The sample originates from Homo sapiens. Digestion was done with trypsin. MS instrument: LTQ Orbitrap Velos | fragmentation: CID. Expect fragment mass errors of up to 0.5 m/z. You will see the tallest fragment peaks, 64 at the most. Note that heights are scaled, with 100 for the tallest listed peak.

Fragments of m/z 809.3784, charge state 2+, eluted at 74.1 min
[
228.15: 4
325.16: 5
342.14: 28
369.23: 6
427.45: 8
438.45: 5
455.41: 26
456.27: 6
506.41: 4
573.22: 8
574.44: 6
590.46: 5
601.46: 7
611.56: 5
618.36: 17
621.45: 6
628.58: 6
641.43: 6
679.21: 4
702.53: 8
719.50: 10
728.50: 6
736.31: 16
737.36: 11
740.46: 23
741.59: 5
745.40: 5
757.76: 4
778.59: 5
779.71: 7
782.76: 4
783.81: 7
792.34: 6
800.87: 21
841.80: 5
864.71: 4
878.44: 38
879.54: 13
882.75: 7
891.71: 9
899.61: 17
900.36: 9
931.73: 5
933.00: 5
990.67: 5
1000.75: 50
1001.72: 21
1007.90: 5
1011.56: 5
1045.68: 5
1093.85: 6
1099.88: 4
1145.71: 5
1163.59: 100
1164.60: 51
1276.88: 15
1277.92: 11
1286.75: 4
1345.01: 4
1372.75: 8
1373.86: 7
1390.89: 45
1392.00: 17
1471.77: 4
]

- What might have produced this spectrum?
  NINIYTYDDMEVK, high, 99%

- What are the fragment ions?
  325.16 b3-NH3, 342.14 b3, 427.45 a4, 438.45 b4-NH3, 455.41 b4, 456.27 b4 isotope, 506.41 y4, 590.46 a5, 601.46 b5-NH3, 618.36 b5, 621.45 y5, 702.53 b6-NH3, 719.50 b6, 736.31 y6, 864.71 b7-H2O, 882.75 b7, 899.61 y7, 1000.75 y8, 1001.72 y8 isotope, 1145.71 y9-H2O, 1163.59 y9, 1164.60 y9 isotope, 1276.88 y10, 1277.92 y10 isotope, 1390.89 y11, 1392.00 y11 isotope, 1471.77 b12

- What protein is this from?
  Stathmin-2 (STMN2, Q93045), residues 31 to 43.

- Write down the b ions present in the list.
  b3, b4, b5, b6, b7 and b12.

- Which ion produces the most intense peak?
  For m/z 1163.59, the assignment is y9: the last 9 residues (YTYDDMEVK), charge 1+.